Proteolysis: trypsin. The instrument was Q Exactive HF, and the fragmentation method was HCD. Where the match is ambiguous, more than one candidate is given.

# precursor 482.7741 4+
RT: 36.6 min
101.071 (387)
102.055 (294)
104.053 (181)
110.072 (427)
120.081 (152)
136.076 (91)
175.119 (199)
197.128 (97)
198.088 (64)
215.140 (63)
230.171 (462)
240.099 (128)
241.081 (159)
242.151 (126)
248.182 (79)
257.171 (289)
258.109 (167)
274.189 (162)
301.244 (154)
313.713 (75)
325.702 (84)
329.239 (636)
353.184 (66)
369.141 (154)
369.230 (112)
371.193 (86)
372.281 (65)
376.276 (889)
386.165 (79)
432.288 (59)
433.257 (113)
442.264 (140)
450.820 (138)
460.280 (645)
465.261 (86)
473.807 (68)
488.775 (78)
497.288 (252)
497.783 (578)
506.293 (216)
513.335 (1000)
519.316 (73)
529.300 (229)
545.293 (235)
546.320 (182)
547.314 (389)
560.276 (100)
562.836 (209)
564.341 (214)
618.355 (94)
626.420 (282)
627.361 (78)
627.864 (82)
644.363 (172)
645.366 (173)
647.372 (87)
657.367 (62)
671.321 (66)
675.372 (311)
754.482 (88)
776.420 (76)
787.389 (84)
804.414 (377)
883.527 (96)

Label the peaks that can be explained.
101.071 immonium Q | 102.055 immonium E | 104.053 immonium M | 110.072 immonium H | 230.171 intact tag | 240.099 QE-H2O internal | 242.151 IQ internal | 257.171 y2^2 | 258.109 QE internal | 301.244 a1 | 313.713 y3^2 | 329.239 b1 | 353.184 QEI-H2O internal | 369.230 y4-NH3^2 | 371.193 QEI internal | 376.276 y1 | 386.165 QEQ internal | 432.288 a2 | 433.257 y5-H2O^2 | 442.264 y5^2 | 460.280 b2 | 497.288 y6-H2O^2 | 497.783 y6-NH3^2 | 506.293 y6^2 | 513.335 y2 | 519.316 a3 | 529.300 b3-H2O | 547.314 b3 | 562.836 y7^2 | 618.355 y8-H2O^2 | 626.420 y3 | 627.361 y8^2 | 627.864 y8^2 M+1 | 647.372 a4 | 657.367 b4-H2O | 675.372 b4 | 754.482 y4 | 776.420 a5 | 787.389 b5-NH3 | 804.414 b5 | 883.527 y5

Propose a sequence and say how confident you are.
[TMT6plex]-VMSQEIQEQLHK[TMT6plex] (0.99)

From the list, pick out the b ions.
b1, b2, b3, b4 and b5.